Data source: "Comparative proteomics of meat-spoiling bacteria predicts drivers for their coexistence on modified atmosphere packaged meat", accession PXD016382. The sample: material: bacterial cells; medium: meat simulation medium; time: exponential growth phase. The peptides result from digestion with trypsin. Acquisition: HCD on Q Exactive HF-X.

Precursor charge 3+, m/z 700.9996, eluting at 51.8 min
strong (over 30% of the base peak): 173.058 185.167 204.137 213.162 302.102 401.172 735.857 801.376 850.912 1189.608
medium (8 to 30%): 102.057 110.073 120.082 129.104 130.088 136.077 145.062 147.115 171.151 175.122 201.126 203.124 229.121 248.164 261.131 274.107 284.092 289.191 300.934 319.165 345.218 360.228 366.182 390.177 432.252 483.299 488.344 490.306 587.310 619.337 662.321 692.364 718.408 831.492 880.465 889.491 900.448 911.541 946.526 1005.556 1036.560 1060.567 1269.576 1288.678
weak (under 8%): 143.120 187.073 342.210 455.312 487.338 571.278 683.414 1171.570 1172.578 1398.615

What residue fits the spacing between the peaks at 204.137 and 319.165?
Delta = 115.028; match: aspartate (D) (residue mass 115.027).

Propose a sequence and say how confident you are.
DGEVVMFENTRFEDIDGK
Estimated confidence: confident, 99%
Runners-up: none in contention

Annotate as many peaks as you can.
102.057 -> immonium E | 120.082 -> immonium F | 129.104 -> y1-H2O | 130.088 -> y1-NH3 | 145.062 -> a2 | 147.115 -> y1 | 173.058 -> b2 | 187.073 -> internal GE | 201.126 -> internal EV-CO | 204.137 -> y2 | 229.121 -> internal EV | 274.107 -> a3 | 284.092 -> b3-H2O | 302.102 -> b3 | 319.165 -> y3 | 401.172 -> b4 | 432.252 -> y4 | 662.321 -> y11(2+) | 735.857 -> y12(2+) | 801.376 -> y13(2+) | 850.912 -> y14(2+) | 900.448 -> y15(2+)
Probably co-isolated: IVENDIVETLEK (2+, m/z 701.39): 213.162 -> b2 | 342.210 -> b3 | 571.278 -> b5 | 619.337 -> y5 | 718.408 -> y6 | 831.492 -> y7 | 946.526 -> y8 | 1060.567 -> y9 | 1189.608 -> y10 | 1288.678 -> y11